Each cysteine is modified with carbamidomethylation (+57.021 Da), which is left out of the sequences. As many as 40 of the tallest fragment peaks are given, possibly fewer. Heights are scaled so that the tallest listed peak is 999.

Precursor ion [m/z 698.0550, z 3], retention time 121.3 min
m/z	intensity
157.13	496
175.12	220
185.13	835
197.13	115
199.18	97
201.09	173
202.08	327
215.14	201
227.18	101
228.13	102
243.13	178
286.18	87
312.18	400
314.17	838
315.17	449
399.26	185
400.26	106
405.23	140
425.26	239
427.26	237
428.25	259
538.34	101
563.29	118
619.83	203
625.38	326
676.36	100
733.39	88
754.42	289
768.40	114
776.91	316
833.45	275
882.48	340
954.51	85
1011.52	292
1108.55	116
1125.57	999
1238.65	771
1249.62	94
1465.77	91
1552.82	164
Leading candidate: LAEIISNILNEQESLIHR
ID confidence: almost certain, 99%
Modifications: none
Formula: C91H154N26O30
Monoisotopic mass: 2091.1324 Da
Explained intensity: 95%
Bonds covered: 15 of 17
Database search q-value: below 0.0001
Source protein: H2-M beta 2 (H2-DMb2, Q31099)
Position in protein: 72-89
Protein's organism: Mus musculus
Measured neutral mass: 2091.143 Da
Order not fixed by the main ion series: L1-A2, N7-I8
What each peak is: y9 at 1125.57, b3 at 314.17, b2 at 185.13, y10 at 1238.65, a2 at 157.13, int ISN at 315.17, y2 at 312.18, y7 at 882.48, int SN at 202.08, y5 at 625.38, y13^2 at 776.91, y8 at 1011.52, y6 at 754.42, y14^2 at 833.45, int IISN at 428.25, y3 at 425.26, b4 at 427.26, y1 at 175.12, y10^2 at 619.83, int EI-CO at 215.14, a4 at 399.26, int EI at 243.13, int AE at 201.09, y13 at 1552.82, y9^2 at 563.29, y9-NH3 at 1108.55, y13-NH3^2 at 768.40, int NI at 228.13, y4 at 538.34, int II at 227.18, int II-CO at 199.18, y12 at 1465.77, y12^2 at 733.39, a3 at 286.18, y16^2 at 954.51

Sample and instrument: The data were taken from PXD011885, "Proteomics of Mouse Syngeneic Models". The sample was prepared from Mus musculus. Conditions of this sample: strain: A20; tumor type: B cell lymphoma; extract: membrane-enriched fraction. Proteins were cut into peptides with trypsin. Run on Q Exactive, fragmented with HCD.